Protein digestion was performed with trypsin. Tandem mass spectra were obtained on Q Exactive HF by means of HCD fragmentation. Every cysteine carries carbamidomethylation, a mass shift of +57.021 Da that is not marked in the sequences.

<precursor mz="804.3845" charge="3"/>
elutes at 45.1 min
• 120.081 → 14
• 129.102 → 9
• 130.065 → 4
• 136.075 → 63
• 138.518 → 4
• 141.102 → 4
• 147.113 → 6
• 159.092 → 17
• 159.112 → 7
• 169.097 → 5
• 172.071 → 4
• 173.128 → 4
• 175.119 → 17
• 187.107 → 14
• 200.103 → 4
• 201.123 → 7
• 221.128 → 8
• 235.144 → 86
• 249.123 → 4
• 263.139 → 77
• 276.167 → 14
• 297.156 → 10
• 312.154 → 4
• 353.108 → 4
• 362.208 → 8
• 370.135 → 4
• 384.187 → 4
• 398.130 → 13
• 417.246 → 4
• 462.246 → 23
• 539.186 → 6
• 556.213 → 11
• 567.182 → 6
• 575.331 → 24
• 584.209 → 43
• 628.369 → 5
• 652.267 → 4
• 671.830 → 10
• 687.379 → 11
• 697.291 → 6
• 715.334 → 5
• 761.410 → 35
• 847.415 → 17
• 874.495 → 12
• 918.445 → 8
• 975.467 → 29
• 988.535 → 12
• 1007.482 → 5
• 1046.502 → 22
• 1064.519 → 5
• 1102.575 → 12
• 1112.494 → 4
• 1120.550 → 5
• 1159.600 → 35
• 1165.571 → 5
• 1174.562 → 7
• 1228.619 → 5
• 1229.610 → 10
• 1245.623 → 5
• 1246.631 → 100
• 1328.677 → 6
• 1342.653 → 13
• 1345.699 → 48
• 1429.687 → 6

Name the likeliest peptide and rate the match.
[Gln->pyro-Glu]-QDGNWISVVSPAQAGACGNVLER, probability 99%

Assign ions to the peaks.
W immonium 159.092, y1 175.119, internal AGA 200.103, internal PAQ 297.156, a4 370.135, internal SPAQ 384.187, b4 398.130, y3 417.246, a5 556.213, b5-NH3 567.182, b5 584.209, y13++ 671.830, y6 687.379, b6 697.291, y7 847.415, y8 918.445, y9 975.467, y10 1046.502, y11 1174.562, y13 1342.653, y14 1429.687

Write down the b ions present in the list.
b4, b5 and b6.